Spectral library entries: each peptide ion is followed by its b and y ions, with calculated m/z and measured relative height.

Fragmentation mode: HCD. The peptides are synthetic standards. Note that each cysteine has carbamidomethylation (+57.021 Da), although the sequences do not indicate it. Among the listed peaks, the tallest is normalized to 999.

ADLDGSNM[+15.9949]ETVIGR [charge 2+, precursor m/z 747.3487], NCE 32
mass_to_charge = 175.119, h = 110, annotation = y1
mass_to_charge = 187.071, h = 240, annotation = b2
mass_to_charge = 232.140, h = 999, annotation = y2
mass_to_charge = 300.155, h = 110, annotation = b3
mass_to_charge = 345.224, h = 579, annotation = y3
mass_to_charge = 415.182, h = 100, annotation = b4
mass_to_charge = 444.293, h = 300, annotation = y4
mass_to_charge = 468.234, h = 40, annotation = y8(2+)
mass_to_charge = 472.204, h = 20, annotation = b5
mass_to_charge = 511.750, h = 20, annotation = y9(2+)
mass_to_charge = 540.261, h = 20, annotation = y10(2+)
mass_to_charge = 545.341, h = 360, annotation = y5
mass_to_charge = 559.236, h = 20, annotation = b6
mass_to_charge = 597.775, h = 20, annotation = y11(2+)
mass_to_charge = 654.317, h = 40, annotation = y12(2+)
mass_to_charge = 673.279, h = 20, annotation = b7
mass_to_charge = 674.383, h = 360, annotation = y6
mass_to_charge = 820.314, h = 20, annotation = b8
mass_to_charge = 821.419, h = 200, annotation = y7
mass_to_charge = 935.461, h = 260, annotation = y8
mass_to_charge = 949.357, h = 20, annotation = b9
mass_to_charge = 1022.494, h = 180, annotation = y9
mass_to_charge = 1050.404, h = 10, annotation = b10
mass_to_charge = 1079.515, h = 500, annotation = y10
mass_to_charge = 1194.542, h = 340, annotation = y11
mass_to_charge = 1307.626, h = 30, annotation = y12

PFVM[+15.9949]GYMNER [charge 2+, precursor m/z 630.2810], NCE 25
mass_to_charge = 175.119, h = 140, annotation = y1
mass_to_charge = 245.128, h = 999, annotation = b2
mass_to_charge = 344.197, h = 420, annotation = b3
mass_to_charge = 418.204, h = 60, annotation = y3
mass_to_charge = 458.686, h = 220, annotation = y7(2+)
mass_to_charge = 491.232, h = 310, annotation = b4
mass_to_charge = 508.220, h = 290, annotation = y8(2+)
mass_to_charge = 549.245, h = 160, annotation = y4
mass_to_charge = 581.755, h = 240, annotation = y9(2+)
mass_to_charge = 711.317, h = 50, annotation = b6
mass_to_charge = 712.308, h = 70, annotation = y5
mass_to_charge = 769.330, h = 789, annotation = y6
mass_to_charge = 916.365, h = 849, annotation = y7
mass_to_charge = 1015.434, h = 959, annotation = y8
mass_to_charge = 1162.502, h = 320, annotation = y9

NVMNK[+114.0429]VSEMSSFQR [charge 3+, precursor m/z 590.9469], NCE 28
mass_to_charge = 175.119, h = 100, annotation = y1
mass_to_charge = 214.119, h = 490, annotation = b2
mass_to_charge = 303.178, h = 100, annotation = y2
mass_to_charge = 345.159, h = 90, annotation = b3
mass_to_charge = 378.179, h = 40, annotation = y6(2+)
mass_to_charge = 450.246, h = 200, annotation = y3
mass_to_charge = 459.202, h = 40, annotation = b4
mass_to_charge = 537.278, h = 390, annotation = y4
mass_to_charge = 624.310, h = 859, annotation = y5
mass_to_charge = 656.819, h = 240, annotation = y10(2+)
mass_to_charge = 701.340, h = 80, annotation = b5
mass_to_charge = 713.841, h = 280, annotation = y11(2+)
mass_to_charge = 755.350, h = 549, annotation = y6
mass_to_charge = 779.361, h = 959, annotation = y12(2+)
mass_to_charge = 800.408, h = 70, annotation = b6
mass_to_charge = 884.393, h = 260, annotation = y7
mass_to_charge = 971.425, h = 999, annotation = y8
mass_to_charge = 1016.483, h = 80, annotation = b8
mass_to_charge = 1070.494, h = 310, annotation = y9

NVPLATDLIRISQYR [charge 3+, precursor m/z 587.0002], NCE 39
mass_to_charge = 175.119, h = 230, annotation = y1
mass_to_charge = 214.119, h = 90, annotation = b2
mass_to_charge = 338.182, h = 20, annotation = y2
mass_to_charge = 466.241, h = 20, annotation = y3
mass_to_charge = 468.275, h = 40, annotation = y7(2+)
mass_to_charge = 524.817, h = 380, annotation = y8(2+)
mass_to_charge = 553.273, h = 60, annotation = y4
mass_to_charge = 582.330, h = 60, annotation = y9(2+)
mass_to_charge = 632.854, h = 130, annotation = y10(2+)
mass_to_charge = 666.357, h = 90, annotation = y5
mass_to_charge = 668.373, h = 679, annotation = y11(2+)
mass_to_charge = 724.915, h = 519, annotation = y12(2+)
mass_to_charge = 773.441, h = 999, annotation = y13(2+)
mass_to_charge = 822.458, h = 10, annotation = y6
mass_to_charge = 937.535, h = 90, annotation = b9

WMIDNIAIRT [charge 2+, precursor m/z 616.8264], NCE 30
mass_to_charge = 120.066, h = 50, annotation = y1
mass_to_charge = 276.167, h = 430, annotation = y2
mass_to_charge = 318.127, h = 859, annotation = b2
mass_to_charge = 389.251, h = 220, annotation = y3
mass_to_charge = 431.211, h = 50, annotation = b3
mass_to_charge = 460.288, h = 759, annotation = y4
mass_to_charge = 546.238, h = 30, annotation = b4
mass_to_charge = 573.372, h = 210, annotation = y5
mass_to_charge = 660.281, h = 20, annotation = b5
mass_to_charge = 687.415, h = 470, annotation = y6
mass_to_charge = 802.442, h = 749, annotation = y7
mass_to_charge = 915.526, h = 999, annotation = y8
mass_to_charge = 1046.566, h = 180, annotation = y9